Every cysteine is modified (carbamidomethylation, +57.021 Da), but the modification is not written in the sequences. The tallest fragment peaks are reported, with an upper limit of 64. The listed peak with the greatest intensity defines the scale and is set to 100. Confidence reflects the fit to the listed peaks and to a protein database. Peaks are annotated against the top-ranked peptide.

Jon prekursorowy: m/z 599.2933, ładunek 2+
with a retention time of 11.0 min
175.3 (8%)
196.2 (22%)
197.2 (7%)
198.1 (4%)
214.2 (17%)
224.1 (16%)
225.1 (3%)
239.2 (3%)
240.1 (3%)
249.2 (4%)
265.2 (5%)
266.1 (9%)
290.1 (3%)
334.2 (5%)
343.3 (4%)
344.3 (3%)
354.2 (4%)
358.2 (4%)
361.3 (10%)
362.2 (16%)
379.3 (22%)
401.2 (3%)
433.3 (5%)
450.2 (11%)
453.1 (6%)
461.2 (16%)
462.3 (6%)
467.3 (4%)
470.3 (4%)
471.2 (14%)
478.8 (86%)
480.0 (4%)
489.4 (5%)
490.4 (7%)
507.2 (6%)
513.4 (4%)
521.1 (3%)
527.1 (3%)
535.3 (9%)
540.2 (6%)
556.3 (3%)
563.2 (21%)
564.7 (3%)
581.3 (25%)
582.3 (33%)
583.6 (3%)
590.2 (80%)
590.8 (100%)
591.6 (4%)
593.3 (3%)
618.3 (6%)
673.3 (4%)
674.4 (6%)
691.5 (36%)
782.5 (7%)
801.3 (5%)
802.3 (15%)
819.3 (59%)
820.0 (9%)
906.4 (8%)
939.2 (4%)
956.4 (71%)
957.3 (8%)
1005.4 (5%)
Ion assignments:
175.3 y1
214.2 a2
224.1 b2-H2O
290.1 y2
361.3 b3-H2O
362.2 b3-NH3
379.3 b3
450.2 y3
478.8 y7^2
489.4 b4-H2O
507.2 b4
535.3 y8^2
563.2 y4
590.8 parent-H2O^2
618.3 b5-NH3
673.3 y5-H2O
674.4 y5-NH3
691.5 y5
801.3 y6-H2O
802.3 y6-NH3
819.3 y6
956.4 y7
957.3 y7 iso1
1005.4 b8-H2O
Matches:
1) QIHQQLCDR [high]
Modifications: only the fixed ones | Calculated monoisotopic mass: 1196.5720 Da | Error: +0.0 ppm | Observed mass: 1196.572 Da | Order taken from the database: none

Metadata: The sample was sourced from Mus musculus. Recorded for this sample: material: oncogene-expressing (E1A, HRas G12V) mouse embryonic fibroblasts; genotype: Rnf144b knockdown (shRNA); medium: DMEM with 10% FBS. The peptides result from digestion with trypsin. Setup: Orbitrap Eclipse, HCD. Fragments were measured at unit resolution, so match them within 0.5 m/z.